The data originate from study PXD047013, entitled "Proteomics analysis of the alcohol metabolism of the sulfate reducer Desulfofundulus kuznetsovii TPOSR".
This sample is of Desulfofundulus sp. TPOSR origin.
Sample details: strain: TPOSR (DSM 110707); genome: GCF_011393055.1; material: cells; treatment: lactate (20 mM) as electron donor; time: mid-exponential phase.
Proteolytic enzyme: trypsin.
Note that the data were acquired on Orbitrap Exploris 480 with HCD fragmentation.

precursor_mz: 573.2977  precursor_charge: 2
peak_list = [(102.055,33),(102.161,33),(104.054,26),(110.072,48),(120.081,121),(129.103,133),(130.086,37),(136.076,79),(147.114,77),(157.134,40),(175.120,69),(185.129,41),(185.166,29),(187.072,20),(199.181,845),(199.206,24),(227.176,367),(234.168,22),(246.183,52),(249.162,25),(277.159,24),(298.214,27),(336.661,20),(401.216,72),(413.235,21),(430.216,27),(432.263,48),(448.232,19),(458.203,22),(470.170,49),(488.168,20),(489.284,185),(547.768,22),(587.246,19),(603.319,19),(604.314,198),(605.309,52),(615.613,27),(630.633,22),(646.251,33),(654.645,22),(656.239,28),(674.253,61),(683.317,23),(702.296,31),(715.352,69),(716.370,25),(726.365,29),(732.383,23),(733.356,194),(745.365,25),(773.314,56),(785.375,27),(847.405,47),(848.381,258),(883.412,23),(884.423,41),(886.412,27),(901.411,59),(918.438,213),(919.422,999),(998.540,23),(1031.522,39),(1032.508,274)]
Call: ILADEN(deam)GWVK
Reliability: 0.99
Formula: C52H80N12O17
Intensity explained: 70%
Bond coverage: 9 of 9
From protein: Glutamate synthase (NADPH/NADH) small chain (SAMN02745219_02206, A0A1M6I5E3)
Protein positions: 348-357
Order not fixed by the main ion series: none
Fragment ions:
102.055	imm E
129.103	y1-H2O
130.086	y1-NH3
147.114	y1
157.134	int LA-CO
185.129	int LA
187.072	int AD
199.181	a2
227.176	b2
246.183	y2
298.214	b3
432.263	y3
489.284	y4
604.314	y5
715.352	y6-H2O
733.356	y6
848.381	y7
901.411	y8-H2O
919.422	y8
1032.508	y9